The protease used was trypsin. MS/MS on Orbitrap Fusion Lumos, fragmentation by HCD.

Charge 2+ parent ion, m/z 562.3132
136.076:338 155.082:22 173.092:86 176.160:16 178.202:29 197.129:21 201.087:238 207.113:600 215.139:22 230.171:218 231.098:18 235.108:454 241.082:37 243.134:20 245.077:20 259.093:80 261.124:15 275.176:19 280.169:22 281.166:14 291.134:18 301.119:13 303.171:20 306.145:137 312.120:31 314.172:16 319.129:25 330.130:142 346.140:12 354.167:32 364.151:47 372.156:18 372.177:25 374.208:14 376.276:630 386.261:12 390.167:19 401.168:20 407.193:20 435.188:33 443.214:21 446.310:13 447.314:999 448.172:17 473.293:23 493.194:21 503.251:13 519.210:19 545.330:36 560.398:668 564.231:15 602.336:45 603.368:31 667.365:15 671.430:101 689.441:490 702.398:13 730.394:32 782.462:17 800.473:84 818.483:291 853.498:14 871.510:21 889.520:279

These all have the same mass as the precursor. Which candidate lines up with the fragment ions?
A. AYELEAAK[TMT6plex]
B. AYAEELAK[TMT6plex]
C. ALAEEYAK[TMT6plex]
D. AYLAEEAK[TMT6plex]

B, i.e. AYAEELAK[TMT6plex].

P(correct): 99%
Ion assignments: 136.076 -> Y immonium, 173.092 -> AE-CO internal, 201.087 -> AE internal, 207.113 -> a2, 215.139 -> EL-CO internal, 230.171 -> tag ion, 231.098 -> EE-CO internal, 235.108 -> b2, 241.082 -> EE-H2O internal, 243.134 -> EL internal, 259.093 -> EE internal, 306.145 -> b3, 312.120 -> AEE-H2O internal, 314.172 -> ELA internal, 330.130 -> AEE internal, 346.140 -> YAE-H2O internal, 354.167 -> EEL-H2O internal, 364.151 -> YAE internal, 372.177 -> EEL internal, 376.276 -> y1, 407.193 -> a4, 435.188 -> b4, 443.214 -> AEEL internal, 447.314 -> y2, 493.194 -> YAEE internal, 560.398 -> y3, 564.231 -> b5, 671.430 -> y4-H2O, 689.441 -> y4, 800.473 -> y5-H2O, 818.483 -> y5, 871.510 -> y6-H2O, 889.520 -> y6